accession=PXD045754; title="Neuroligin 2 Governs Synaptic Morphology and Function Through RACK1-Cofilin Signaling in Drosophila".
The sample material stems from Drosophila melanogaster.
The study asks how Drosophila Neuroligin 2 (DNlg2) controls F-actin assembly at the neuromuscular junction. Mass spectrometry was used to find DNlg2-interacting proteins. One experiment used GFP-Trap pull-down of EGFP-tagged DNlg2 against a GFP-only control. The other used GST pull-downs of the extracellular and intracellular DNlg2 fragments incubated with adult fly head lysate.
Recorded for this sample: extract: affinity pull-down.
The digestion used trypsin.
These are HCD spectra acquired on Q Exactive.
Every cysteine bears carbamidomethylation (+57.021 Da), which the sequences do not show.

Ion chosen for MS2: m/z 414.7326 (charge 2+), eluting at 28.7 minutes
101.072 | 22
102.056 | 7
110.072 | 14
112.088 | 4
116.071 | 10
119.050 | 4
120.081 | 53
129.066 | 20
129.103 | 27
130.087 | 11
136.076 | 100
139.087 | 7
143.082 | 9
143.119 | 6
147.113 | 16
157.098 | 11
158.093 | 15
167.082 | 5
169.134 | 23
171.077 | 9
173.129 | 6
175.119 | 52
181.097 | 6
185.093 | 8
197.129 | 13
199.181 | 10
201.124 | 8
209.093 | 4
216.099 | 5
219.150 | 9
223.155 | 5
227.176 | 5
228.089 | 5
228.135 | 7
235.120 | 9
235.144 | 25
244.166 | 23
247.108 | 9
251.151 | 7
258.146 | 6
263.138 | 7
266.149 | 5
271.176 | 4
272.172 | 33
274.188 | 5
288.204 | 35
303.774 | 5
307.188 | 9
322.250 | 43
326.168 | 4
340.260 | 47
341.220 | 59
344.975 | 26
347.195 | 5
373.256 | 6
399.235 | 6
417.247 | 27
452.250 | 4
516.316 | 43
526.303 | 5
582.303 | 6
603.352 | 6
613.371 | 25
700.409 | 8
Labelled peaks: y1 +R 175.12, y2 +I 288.20, y3 +E 417.25, y4 +V 516.32, y5 +P 613.37, y5^2+ 307.19, b2 +GA 129.07, b3 +S 216.10, y1-17 158.09, y2-17 271.18, y3-18 399.24, a2 101.07, Imm-E 102.06, Imm-R-17 112.09
Candidate sequences:
1) GASPVEIR - very strong, 99%
Modifications: none
Calculated mass: 827.4501 Da
Error: +0.6 ppm
Explained intensity: 27%
Bond coverage: 6 of 7
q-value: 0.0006
Protein: 60 kDa heat shock protein homolog 2, mitochondrial (Hsp60C, Q9VMN5)
Protein positions: 134-141
Organism: Drosophila melanogaster
Measured neutral mass: 827.451 Da
Residues the ladder does not order: G1-A2